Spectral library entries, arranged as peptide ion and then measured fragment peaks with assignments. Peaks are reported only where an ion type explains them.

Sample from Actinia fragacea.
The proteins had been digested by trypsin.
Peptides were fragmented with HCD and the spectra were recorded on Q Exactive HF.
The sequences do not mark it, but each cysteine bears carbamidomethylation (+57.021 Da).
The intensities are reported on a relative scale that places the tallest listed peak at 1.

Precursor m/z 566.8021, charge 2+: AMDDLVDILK
104.053 (I=0.219) = immonium M
129.103 (I=0.188) = y_1-H2O
130.087 (I=0.127) = y_1-NH3
147.113 (I=0.318) = y_1
175.090 (I=1.000) = a_2
203.085 (I=0.327) = b_2
260.197 (I=0.251) = y_2
328.188 (I=0.113) = internal-DLV
344.145 (I=0.260) = internal-DDL
373.282 (I=0.141) = y_3
443.212 (I=0.194) = internal-DDLV
488.305 (I=0.196) = y_4
587.376 (I=0.229) = y_5
700.458 (I=0.178) = y_6
815.487 (I=0.212) = y_7
930.513 (I=0.670) = y_8
Confidence: near certain